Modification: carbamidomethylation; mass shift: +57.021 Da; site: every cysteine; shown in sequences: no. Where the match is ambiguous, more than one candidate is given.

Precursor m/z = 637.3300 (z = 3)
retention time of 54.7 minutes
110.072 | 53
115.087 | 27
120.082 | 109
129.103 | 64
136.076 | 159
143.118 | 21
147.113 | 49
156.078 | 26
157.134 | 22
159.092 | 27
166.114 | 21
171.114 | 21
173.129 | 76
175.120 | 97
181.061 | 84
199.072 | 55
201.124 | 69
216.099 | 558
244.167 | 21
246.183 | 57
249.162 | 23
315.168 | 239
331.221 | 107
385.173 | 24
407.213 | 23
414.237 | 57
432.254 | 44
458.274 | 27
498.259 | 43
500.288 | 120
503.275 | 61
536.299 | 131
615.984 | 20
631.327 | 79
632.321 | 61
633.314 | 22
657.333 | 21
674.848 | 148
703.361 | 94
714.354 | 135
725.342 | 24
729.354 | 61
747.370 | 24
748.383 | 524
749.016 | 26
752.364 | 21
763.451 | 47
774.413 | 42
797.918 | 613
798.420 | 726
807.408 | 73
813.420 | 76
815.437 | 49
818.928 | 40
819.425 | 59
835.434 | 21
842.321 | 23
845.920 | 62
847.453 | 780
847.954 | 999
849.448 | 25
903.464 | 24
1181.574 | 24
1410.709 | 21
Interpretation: SQVVFSAEELIYPDRR as its M+1 isotope
Reliability: 90%
Lower-ranked matches: none close
Modified residues: none
Theoretical neutral mass: 1907.9741 Da
Matched intensity: 70%
Bonds covered: 7 of 15
Protein match: Procollagen-lysine,2-oxoglutarate 5-dioxygenase 1 (PLOD1, Q02809)
Taxon: Homo sapiens
Neutral mass: 1908.968 Da (M+1 peak)
Order taken from the database: S1-Q2, A7-D14
Fragment annotation: 120.082 imm F; 136.076 imm Y; 166.114 y2++; 175.120 y1; 199.072 b2-NH3; 216.099 b2; 315.168 b3; 331.221 y2; 414.237 b4; 631.327 y10++; 674.848 y11++; 748.383 y12++; 797.918 y13++; 798.420 y13++ isotope; 847.453 y14++; 847.954 y14++ isotope

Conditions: The sample was sourced from Homo sapiens. Digested with trypsin. The technique used to fragment the peptides was HCD.